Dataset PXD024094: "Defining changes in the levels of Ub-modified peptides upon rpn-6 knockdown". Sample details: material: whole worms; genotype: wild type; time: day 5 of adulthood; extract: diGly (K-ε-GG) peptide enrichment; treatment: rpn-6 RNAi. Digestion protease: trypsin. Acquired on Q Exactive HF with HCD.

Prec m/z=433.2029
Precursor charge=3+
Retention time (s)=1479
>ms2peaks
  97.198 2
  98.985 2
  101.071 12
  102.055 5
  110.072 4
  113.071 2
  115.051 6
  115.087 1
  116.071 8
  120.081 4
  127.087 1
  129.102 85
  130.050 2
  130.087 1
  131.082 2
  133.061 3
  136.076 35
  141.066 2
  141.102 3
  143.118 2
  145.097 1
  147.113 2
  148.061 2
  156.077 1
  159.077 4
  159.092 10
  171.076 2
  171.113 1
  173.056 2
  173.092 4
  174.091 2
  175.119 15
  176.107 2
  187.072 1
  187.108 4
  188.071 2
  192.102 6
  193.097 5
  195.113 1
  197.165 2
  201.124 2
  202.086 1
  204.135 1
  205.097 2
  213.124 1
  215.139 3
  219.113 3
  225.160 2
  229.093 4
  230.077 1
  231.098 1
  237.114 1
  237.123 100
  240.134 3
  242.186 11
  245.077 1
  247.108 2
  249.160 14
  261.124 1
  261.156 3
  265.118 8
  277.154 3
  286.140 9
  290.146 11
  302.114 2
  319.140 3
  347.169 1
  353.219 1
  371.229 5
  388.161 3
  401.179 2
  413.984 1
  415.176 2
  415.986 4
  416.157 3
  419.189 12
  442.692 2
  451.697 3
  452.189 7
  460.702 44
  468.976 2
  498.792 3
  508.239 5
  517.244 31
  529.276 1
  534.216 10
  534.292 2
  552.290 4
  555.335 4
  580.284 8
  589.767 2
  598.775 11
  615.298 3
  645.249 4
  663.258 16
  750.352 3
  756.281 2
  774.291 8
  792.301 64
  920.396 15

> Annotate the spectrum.
Imm-E = 102.055, Imm-Y = 136.076, y1 = 175.119, a2 = 237.123, internal LK = 242.186, internal ED = 245.077, b2-H2O = 247.108, internal YL-CO = 249.160, b2 = 265.118, internal YL = 277.154, y2 = 290.146, internal LKE-H2O = 353.219, internal LKE = 371.229, y3-H2O = 401.179, y3 = 419.189, y7-H2O++ = 451.697, y7-NH3++ = 452.189, y7++ = 460.702, y8-H2O++ = 508.239, y8++ = 517.244, y4 = 534.216, internal YLKE = 534.292, y9-H2O++ = 589.767, y9++ = 598.775, y5-H2O = 645.249, y5 = 663.258, y6-H2O = 774.291, y6 = 792.301, y7 = 920.396

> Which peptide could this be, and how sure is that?
TYLKEEDEDR
P(correct): 0.99